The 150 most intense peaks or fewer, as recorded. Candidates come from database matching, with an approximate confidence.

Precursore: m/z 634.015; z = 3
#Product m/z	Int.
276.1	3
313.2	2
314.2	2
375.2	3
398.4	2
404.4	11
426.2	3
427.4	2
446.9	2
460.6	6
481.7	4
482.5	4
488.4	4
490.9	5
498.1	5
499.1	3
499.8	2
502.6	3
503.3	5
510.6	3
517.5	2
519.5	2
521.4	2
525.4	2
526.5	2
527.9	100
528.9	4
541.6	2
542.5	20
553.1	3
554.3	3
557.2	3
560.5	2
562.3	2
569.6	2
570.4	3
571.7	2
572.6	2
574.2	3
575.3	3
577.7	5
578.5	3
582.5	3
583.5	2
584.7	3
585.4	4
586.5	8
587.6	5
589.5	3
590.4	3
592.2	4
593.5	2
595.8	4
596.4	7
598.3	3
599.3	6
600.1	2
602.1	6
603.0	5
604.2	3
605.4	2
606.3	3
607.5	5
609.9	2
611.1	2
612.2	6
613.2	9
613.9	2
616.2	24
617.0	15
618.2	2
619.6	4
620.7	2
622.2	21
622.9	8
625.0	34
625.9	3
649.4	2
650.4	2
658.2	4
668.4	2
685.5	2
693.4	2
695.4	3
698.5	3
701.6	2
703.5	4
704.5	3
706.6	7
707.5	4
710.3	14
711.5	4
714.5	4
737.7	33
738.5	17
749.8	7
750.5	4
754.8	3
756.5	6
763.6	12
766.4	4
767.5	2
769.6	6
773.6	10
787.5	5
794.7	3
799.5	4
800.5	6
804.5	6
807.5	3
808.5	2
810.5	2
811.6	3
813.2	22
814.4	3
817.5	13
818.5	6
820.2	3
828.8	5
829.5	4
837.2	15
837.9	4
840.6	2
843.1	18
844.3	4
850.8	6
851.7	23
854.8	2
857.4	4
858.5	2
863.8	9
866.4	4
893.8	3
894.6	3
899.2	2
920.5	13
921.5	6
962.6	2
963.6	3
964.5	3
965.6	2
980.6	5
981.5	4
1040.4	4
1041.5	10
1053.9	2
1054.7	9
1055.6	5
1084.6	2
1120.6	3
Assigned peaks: 276.1 -> y2; 375.2 -> y3; 404.4 -> b7(2+); 488.4 -> y4; 542.5 -> b9(2+); 616.2 -> y5; 710.3 -> b6; 711.5 -> b6 iso1; 763.6 -> b13(2+); 813.2 -> b14(2+); 817.5 -> y7; 818.5 -> y7 iso1; 863.8 -> b15(2+) or y15-H2O(2+); 920.5 -> b8; 921.5 -> b8 iso1; 980.6 -> y8; 981.5 -> y8 iso1
Top hit: REVLPDPLYNSQLVTR (0.99)
Modifications: none
Molecular formula: C84H138N24O26
Calculated mass: 1899.0214 Da
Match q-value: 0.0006
Measured neutral mass: 1899.023 Da
Stretches of unproven order: R1-D6, N10-S11, T15-R16

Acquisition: The enzyme used for digestion was trypsin. Fragment spectra were generated by CID and measured on LTQ Orbitrap Velos. Fragments were measured at unit resolution, so match them within 0.5 m/z.